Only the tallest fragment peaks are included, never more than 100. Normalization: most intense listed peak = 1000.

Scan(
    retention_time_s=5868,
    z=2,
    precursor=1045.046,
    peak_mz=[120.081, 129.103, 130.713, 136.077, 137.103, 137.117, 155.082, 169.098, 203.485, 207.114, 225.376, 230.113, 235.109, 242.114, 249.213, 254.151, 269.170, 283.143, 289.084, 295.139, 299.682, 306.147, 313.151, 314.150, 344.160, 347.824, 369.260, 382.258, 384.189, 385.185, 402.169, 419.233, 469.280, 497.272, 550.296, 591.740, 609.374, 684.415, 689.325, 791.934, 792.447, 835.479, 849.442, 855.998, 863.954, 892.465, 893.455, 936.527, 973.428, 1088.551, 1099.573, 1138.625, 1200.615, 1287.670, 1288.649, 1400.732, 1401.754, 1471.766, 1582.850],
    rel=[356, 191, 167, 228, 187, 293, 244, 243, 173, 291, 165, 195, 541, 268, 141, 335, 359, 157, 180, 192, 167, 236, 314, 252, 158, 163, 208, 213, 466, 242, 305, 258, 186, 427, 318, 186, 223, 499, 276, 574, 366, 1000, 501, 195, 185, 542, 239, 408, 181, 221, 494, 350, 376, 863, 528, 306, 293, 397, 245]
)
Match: SFAPGSAALSTYTPENLLNK[Label:13C(6)15N(2)] - 90%
Formula: C87[13C]6H145N21[15N]2O31
Cleavages seen: 12 of 19
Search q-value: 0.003
Neutral mass: 2088.077 Da
Order not fixed by the main ion series: S1-F2, P4-A7, P14-E15, N16-L17, N19-K20
Fragment ions: 120.08 imm F | 136.08 imm Y | 137.12 y1-H2O | 155.08 internal-PG | 169.10 internal-AP | 207.11 a2 | 230.11 internal-SAA | 235.11 b2 | 242.11 internal-PGS | 269.17 y2 | 306.15 b3 | 313.15 internal-APGS | 382.26 y3 | 384.19 internal-PGSAA | 385.19 b4-H2O | 497.27 internal-PGSAAL | 609.37 y5 | 689.33 b8 | 835.48 y7 | 892.47 y17^2 | 936.53 y8 | 1099.57 y9 | 1200.62 y10 | 1287.67 y11 | 1400.73 y12 | 1471.77 y13

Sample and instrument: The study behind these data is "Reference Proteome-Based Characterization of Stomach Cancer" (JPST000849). Organism of origin: Homo sapiens. Sample details: strain: MKN-45; material: cells; health: stomach cancer; fraction: fraction 7. The digestion used trypsin. Fragmentation by HCD; spectra measured on Q Exactive.